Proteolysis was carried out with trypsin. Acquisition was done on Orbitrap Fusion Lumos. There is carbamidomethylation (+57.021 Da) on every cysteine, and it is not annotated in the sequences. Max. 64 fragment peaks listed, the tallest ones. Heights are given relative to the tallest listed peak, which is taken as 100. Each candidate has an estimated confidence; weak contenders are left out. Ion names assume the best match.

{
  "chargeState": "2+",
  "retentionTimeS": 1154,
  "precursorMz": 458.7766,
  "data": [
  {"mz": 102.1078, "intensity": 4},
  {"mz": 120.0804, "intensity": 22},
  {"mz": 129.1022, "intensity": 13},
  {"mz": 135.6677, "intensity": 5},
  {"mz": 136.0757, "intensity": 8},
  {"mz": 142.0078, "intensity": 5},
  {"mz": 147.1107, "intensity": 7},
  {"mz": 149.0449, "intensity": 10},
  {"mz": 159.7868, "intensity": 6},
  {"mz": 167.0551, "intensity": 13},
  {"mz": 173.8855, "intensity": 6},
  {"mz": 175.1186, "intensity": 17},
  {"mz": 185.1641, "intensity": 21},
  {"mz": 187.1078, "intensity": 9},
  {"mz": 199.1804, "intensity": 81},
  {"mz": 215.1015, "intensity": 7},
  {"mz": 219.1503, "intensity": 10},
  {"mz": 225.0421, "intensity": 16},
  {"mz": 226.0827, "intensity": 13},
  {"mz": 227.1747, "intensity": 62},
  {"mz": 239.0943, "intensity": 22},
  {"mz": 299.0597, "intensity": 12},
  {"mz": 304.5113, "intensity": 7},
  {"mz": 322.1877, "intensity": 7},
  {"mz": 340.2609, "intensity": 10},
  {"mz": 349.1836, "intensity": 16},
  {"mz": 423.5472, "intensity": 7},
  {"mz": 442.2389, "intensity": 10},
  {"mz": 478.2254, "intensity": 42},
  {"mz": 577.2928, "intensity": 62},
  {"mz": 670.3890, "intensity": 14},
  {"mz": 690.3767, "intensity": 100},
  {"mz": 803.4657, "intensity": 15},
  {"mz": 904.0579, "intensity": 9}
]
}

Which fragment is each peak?
- 175.1186: y1
- 349.1836: y3
- 478.2254: y4
- 577.2928: y5
- 690.3767: y6
- 803.4657: y7
- 227.1747: b2
- 340.2609: b3
- 199.1804: a2

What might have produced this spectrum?
LLLVESSR (99%)

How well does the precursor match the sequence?
The error is -0.3 ppm relative to the theoretical m/z of 458.7767.